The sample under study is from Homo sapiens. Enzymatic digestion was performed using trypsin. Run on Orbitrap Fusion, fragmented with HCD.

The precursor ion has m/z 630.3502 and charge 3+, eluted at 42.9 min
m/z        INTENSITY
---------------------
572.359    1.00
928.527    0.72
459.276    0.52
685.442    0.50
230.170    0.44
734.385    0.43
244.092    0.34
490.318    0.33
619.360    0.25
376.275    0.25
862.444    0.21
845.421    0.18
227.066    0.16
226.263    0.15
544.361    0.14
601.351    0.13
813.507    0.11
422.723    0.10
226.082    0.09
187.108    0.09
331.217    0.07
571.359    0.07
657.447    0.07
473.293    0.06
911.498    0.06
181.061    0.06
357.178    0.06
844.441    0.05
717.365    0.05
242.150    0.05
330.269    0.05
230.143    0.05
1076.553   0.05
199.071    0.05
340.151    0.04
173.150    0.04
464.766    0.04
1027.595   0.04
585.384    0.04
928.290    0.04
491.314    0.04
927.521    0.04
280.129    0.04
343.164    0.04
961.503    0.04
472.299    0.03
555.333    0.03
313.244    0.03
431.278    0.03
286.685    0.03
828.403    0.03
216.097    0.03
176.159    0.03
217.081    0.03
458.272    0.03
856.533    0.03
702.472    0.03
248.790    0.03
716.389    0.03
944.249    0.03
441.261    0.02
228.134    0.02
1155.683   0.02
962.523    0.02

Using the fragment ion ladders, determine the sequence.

The precursor m/z of 630.3502 at charge 3+ translates to a neutral mass of 1888.029 Da.

y ladder, read from the C-terminal end, beginning with water plus a proton (19.018):
y1 376.275: +357.257 = K(+229.16)
y2 490.318: +114.043 = N
y3 619.360: +129.042 = E
y4 734.385: +115.025 = D
y5 862.444: +128.059 = Q
Difference between MH+ and the last y ion: 1026.59 = residues not identified by this step

b ladder, starting at 1.007 for a proton, read from the N-terminus:
b1 331.217: +330.210 = T with the terminal +229.16
b2 459.276: +128.059 = Q
b3 572.359: +113.083 = L/I
b4 685.442: +113.083 = L/I
b5 813.507: +128.065 = Q
b6 928.527: +115.020 = D
b7 1027.595: +99.068 = V

With a calculated mass of 1888.031 Da, (+229.16)-TQLLQDVQDENK(+229.16) is the matched peptide. Note that the steps do not separate L from I.

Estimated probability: 99%
Explained peaks: 216.097 internal QD-CO; 228.134 internal VQ; 230.170 cleaved tag; 242.150 internal QL; 244.092 internal QD; 331.217 b_1; 357.178 internal LQD; 376.275 y_1; 422.723 y_5-H2O^2+; 431.278 a_2; 441.261 b_2-H2O; 459.276 b_2; 473.293 y_2-NH3; 490.318 y_2; 544.361 a_3; 555.333 b_3-NH3; 572.359 b_3; 601.351 y_3-H2O; 619.360 y_3; 657.447 a_4; 685.442 b_4; 717.365 y_4-NH3; 734.385 y_4; 813.507 b_5; 844.441 y_5-H2O; 845.421 y_5-NH3; 862.444 y_5; 911.498 b_6-NH3; 928.527 b_6; 1027.595 b_7